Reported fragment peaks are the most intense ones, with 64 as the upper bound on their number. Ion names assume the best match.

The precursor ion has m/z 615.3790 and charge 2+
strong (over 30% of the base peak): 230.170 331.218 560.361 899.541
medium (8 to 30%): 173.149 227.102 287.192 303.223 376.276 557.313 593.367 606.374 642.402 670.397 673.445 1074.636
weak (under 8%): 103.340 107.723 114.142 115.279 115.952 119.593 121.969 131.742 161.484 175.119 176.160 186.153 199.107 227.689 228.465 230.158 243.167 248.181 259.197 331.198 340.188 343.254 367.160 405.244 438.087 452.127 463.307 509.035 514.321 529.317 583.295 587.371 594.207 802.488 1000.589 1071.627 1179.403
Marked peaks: y1 +K[TMT6plex] at 376.276 | y2 +S at 463.307 | y3 +P at 560.361 | y4 +I at 673.445 | y5 +E at 802.488 | y6 +P at 899.541 | b1 +[TMT6plex]-T at 331.218 | b3 +PE at 557.313 | b4 +I at 670.397 | a1 at 303.223 | a3 at 529.317 | a4 at 642.402 | p-H2O(2+) at 606.374 | internal PE-CO at 199.107 | internal PE at 227.102 | internal PEI at 340.188 | cleaved tag at 230.170
Candidates, best first:
  [TMT6plex]-TPEIPSK[TMT6plex]	0.99
Modified residues: a TMT 6/10/11-plex tag on the N-terminus and a TMT 6/10/11-plex tag on K7
Formula: C50[13C]8H98N10[15N]2O16
Explained intensity: 75%
Cleavages seen: 6 of 6
Measured neutral mass: 1228.743 Da

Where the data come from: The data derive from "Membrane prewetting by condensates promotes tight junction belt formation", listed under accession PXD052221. The origin of the sample is Canis lupus familiaris. The enzyme used for digestion was trypsin. Spectra were acquired on Orbitrap Fusion Lumos.